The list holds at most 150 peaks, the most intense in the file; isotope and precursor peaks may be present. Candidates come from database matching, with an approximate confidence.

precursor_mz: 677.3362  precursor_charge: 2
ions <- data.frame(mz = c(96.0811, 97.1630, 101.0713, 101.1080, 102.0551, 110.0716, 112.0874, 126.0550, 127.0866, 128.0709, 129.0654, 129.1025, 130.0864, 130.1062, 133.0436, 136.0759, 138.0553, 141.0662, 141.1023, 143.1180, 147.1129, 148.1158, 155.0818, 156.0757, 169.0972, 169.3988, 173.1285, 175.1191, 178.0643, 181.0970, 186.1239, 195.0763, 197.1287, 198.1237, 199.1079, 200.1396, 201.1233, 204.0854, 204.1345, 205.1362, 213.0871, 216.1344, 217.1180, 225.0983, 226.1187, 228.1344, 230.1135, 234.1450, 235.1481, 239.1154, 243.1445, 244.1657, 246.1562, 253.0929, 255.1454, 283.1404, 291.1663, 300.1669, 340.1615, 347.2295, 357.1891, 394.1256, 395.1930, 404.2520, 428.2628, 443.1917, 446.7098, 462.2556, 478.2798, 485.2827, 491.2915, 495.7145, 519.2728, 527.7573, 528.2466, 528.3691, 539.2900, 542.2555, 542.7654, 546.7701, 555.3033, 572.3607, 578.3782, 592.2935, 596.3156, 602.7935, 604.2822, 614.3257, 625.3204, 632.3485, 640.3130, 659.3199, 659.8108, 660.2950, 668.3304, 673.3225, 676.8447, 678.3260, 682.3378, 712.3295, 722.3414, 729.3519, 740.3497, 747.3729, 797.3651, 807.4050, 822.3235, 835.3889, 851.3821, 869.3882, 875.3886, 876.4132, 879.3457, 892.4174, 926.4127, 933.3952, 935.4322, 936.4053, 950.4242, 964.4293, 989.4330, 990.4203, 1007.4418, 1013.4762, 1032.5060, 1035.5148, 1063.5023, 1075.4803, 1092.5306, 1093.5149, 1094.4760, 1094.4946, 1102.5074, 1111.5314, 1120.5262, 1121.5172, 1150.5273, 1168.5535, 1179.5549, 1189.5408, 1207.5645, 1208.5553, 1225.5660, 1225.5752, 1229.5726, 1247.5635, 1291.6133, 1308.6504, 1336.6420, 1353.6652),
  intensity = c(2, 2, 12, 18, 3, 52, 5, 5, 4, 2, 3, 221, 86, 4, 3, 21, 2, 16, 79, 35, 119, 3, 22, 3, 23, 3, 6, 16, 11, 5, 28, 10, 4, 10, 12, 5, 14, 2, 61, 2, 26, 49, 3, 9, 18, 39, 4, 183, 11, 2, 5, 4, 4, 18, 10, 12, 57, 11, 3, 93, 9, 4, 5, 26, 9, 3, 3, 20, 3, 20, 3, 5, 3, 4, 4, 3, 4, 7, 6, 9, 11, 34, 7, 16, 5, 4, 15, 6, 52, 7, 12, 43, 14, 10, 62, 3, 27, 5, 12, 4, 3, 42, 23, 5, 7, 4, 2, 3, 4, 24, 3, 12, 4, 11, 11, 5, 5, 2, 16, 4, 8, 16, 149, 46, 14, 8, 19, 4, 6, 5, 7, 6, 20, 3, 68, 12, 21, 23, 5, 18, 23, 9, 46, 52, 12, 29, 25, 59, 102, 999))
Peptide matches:
1. KGNK(+57.02)EDYDLSK: 0.70
2. KGNKE(+57.02)DYDLSK: 0.05
3. other: 0.25
Too few site-determining ions to place the modification firmly.
Neutral mass: 1352.658 Da
Labelled peaks (first sequence):
y1: 147.1129
y2: 234.1450
y3: 347.2295
y4: 462.2556
y5: 625.3204
y6: 740.3497
y7: 869.3882
y8++: 527.7573
y9: 1168.5535
y10: 1225.5660
b2: 186.1239
b3: 300.1669
b4: 485.2827
b5: 614.3257
b6: 729.3519
b7: 892.4174
b7++: 446.7098
b8: 1007.4418
b9: 1120.5262
b10: 1207.5645
b10++: 604.2822
y1-H2O: 129.1025
y1-NH3: 130.0864
y2-H2O: 216.1344
y2-NH3: 217.1180
y6-H2O: 722.3414
y7-H2O: 851.3821
b2-NH3: 169.0972
b3-NH3: 283.1404
b5-H2O: 596.3156
b6-NH3: 712.3295
b7-NH3: 875.3886
b8-H2O: 989.4330
b8-NH3: 990.4203
b8-NH3++: 495.7145
b9-H2O: 1102.5074
b10-H2O: 1189.5408
a1: 101.1080
a9: 1092.5306
parent-H2O++: 668.3304
parent: 1353.6652
int. GNK(+57.02): 357.1891
int. DYD: 394.1256
imm. E: 102.0551
imm. Y: 136.0759
y1-H2O M+1: 130.1062
y1 M+1: 148.1158
y2 M+1: 235.1481

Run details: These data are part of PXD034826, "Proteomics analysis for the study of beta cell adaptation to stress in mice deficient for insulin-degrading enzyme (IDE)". The biological material was derived from Mus musculus. Sample details: strain: NOD; material: pancreatic islets. The sample was digested using trypsin. For these measurements the instrument was timsTOF. Fragments with a clear isotope pattern were recalculated as singly charged ions.